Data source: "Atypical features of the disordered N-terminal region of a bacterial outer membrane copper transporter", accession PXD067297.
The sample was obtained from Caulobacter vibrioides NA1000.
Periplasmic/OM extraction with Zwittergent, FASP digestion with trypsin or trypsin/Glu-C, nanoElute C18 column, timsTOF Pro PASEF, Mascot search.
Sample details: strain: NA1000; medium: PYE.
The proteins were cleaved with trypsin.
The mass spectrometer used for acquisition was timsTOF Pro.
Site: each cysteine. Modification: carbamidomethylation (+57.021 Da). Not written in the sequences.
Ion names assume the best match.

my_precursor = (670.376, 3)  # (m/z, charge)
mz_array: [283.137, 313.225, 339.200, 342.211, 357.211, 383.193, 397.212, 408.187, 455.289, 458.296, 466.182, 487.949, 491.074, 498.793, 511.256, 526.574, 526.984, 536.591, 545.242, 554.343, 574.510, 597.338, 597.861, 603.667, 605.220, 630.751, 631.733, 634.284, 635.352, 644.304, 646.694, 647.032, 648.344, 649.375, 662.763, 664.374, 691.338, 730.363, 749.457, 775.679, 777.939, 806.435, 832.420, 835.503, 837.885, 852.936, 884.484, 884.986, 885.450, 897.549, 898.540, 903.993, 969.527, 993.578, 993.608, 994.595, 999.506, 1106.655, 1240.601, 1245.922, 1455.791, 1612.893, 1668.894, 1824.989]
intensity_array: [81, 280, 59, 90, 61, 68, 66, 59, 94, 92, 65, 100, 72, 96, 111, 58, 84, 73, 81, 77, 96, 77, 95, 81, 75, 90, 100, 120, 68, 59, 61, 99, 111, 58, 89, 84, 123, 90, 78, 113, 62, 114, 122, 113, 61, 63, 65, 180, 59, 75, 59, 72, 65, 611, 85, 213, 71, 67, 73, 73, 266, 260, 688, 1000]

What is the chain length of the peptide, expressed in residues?
Residues: 19.

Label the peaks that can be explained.
458.296: y(4), 749.457: y(6) +YK, 993.578: y(8) +PF, 1106.655: y(9) +L, 1455.791: y(12) +DFS, 777.939: y(13)++ +V, 806.435: y(14)++ +G, 1668.894: y(15) +G, 884.484: y(16)++ +V, 1824.989: y(17) +G, 969.527: y(18)++ +L, 646.694: y(18)+++, 903.993: y(17)-H2O++, 885.450: b(10)-H2O, 664.374: precursor-H2O+++, 647.032: y(18)+++ isotope

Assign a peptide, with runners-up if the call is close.
ALGVGGVDFSLPFYKPLTK
Match confidence: 0.99